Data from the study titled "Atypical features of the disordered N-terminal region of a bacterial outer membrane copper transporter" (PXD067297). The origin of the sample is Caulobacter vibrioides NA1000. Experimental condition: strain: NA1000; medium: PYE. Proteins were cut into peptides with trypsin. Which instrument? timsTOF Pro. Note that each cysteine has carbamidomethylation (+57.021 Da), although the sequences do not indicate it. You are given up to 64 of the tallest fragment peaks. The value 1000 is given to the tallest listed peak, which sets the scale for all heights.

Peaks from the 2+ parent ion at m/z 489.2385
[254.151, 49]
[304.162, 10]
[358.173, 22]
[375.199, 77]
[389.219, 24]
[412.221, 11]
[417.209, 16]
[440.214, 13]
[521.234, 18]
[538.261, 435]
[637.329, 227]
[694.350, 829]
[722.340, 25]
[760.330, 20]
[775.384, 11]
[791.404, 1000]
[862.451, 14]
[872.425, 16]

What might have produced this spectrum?
DAPGVYAQ(+0.98)R (confidence 0.99)

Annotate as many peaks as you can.
254.15 (internal-PGV), 304.16 (y2), 358.17 (y3-NH3), 375.20 (y3), 412.22 (a5), 440.21 (b5), 521.23 (y4-NH3), 538.26 (y4), 637.33 (y5), 694.35 (y6), 791.40 (y7), 862.45 (y8)

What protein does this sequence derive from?
TonB dependent receptor (CCNA_03615, A0A0H3CDK2), residues 88 to 96.

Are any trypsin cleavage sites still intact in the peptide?
None.

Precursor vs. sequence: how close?
Using the theoretical m/z of 489.2380, one obtains an error of +1.1 ppm.

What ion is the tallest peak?
For m/z 791.404, the assignment is y7: the last 7 residues (PGVYAQR), charge 1+.